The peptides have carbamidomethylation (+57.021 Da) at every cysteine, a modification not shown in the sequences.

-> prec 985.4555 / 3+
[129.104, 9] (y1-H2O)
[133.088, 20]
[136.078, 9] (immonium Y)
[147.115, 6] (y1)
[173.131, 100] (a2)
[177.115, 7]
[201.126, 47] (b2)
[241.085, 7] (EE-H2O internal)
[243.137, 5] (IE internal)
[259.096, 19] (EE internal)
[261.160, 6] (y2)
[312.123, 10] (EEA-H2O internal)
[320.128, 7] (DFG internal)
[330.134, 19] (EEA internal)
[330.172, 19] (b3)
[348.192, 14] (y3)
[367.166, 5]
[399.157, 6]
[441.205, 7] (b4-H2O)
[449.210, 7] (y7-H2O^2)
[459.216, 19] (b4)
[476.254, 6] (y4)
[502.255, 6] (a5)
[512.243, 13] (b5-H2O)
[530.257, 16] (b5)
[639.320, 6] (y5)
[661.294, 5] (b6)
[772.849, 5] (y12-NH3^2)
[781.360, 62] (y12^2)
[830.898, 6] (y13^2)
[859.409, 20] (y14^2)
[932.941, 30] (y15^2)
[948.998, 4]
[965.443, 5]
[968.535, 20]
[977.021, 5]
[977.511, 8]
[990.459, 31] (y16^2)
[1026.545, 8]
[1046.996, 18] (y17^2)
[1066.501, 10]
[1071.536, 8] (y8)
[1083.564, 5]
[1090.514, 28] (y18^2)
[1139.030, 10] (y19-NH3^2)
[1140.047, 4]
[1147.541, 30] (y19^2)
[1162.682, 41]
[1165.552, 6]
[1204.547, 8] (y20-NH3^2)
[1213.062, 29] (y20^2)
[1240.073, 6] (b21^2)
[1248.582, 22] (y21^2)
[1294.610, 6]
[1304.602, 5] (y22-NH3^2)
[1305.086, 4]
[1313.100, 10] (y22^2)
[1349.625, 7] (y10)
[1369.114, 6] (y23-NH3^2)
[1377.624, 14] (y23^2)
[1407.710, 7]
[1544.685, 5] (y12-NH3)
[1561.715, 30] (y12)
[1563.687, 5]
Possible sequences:
1. SIEEAMNSIDFGVPDYDREFYQSNK | 99%
Modifications: none
Monoisotopic mass: 2953.3076 Da
Matched intensity: 81%
Cleavages seen: 19 of 24
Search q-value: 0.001
Order taken from the database: S1-I2, P14-D15, Y16-D17, R18-F20

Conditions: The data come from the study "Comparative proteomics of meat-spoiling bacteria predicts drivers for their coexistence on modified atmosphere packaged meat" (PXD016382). Experimental condition: material: bacterial cells; medium: meat simulation medium; time: exponential growth phase. Proteins were digested with trypsin. Tandem mass spectra were obtained on Q Exactive HF-X by means of HCD fragmentation.